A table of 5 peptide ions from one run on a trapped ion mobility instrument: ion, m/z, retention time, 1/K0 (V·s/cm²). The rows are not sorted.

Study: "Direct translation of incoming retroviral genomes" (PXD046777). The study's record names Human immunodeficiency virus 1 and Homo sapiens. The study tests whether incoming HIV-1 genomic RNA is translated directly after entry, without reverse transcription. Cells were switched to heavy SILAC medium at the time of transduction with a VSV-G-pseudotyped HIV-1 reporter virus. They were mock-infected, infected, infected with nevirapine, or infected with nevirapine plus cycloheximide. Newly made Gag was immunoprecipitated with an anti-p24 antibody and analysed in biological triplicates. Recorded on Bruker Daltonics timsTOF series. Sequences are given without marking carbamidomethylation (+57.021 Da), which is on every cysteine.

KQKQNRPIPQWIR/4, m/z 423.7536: 8.9 min, 1/K0 0.770
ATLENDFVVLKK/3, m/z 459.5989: 20.2 min, 1/K0 0.747
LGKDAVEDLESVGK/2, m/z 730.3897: 18.6 min, 1/K0 1.017
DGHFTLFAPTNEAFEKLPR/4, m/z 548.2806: 29.2 min, 1/K0 0.865
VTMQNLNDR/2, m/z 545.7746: 9.0 min, 1/K0 0.908